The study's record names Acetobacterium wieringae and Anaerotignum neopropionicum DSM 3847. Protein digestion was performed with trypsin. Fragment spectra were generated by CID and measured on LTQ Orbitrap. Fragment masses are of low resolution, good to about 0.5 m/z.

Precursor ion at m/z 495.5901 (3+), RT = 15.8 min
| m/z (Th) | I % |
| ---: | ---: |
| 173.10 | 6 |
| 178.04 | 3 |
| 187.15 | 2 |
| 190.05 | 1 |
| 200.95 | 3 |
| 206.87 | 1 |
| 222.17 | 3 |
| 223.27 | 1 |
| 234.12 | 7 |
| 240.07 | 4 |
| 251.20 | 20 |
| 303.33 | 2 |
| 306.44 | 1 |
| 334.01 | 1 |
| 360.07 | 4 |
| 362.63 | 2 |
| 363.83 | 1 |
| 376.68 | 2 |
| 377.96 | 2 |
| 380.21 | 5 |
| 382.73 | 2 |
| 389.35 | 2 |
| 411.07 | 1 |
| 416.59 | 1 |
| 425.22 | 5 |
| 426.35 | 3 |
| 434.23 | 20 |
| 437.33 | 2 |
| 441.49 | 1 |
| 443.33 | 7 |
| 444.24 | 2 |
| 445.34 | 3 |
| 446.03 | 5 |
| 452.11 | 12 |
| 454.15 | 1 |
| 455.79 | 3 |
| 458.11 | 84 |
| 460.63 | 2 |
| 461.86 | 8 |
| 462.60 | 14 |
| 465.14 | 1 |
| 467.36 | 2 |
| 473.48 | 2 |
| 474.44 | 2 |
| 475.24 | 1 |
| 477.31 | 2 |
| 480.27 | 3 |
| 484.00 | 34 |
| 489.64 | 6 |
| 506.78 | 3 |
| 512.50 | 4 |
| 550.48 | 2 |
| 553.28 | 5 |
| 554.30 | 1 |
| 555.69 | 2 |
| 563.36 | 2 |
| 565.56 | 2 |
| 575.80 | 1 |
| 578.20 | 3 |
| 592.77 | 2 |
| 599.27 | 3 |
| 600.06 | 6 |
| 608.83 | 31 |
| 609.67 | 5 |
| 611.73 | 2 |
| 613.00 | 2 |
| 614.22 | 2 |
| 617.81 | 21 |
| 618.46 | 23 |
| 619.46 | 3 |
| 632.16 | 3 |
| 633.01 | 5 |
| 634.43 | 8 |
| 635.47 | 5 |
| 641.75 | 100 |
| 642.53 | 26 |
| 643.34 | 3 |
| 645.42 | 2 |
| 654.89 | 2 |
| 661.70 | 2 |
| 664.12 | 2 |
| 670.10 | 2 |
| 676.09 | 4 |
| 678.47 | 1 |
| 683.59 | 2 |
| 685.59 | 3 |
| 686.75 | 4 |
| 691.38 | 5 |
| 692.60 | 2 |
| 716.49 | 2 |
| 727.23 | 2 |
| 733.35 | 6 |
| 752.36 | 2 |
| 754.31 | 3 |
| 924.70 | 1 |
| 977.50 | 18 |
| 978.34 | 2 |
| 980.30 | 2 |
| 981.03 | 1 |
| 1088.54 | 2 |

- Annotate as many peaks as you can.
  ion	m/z
b2	251.20
b3	380.21
b7^2	434.23
y13-H2O^3	452.11
y13^3	458.11
b8^2	462.60
b9^2	512.50
y11^2	553.28
y12-H2O^2	608.83
y12^2	617.81
b12^2	641.75
y8	733.35
y10	977.50
y10 isotope	978.34

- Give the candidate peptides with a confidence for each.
  LHEKPFDGVNGSGK
Posterior probability: 0.99

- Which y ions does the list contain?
  y8, y10, y11, y12 and y13.

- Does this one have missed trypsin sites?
  None.

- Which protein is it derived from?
  Glutamine synthetase (glnA_1, A0A136WDX0, Anaerotignum neopropionicum), residues 307 to 320 (other genes whose proteins hold it: 3).

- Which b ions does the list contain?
  b2, b3, b7, b8, b9 and b12.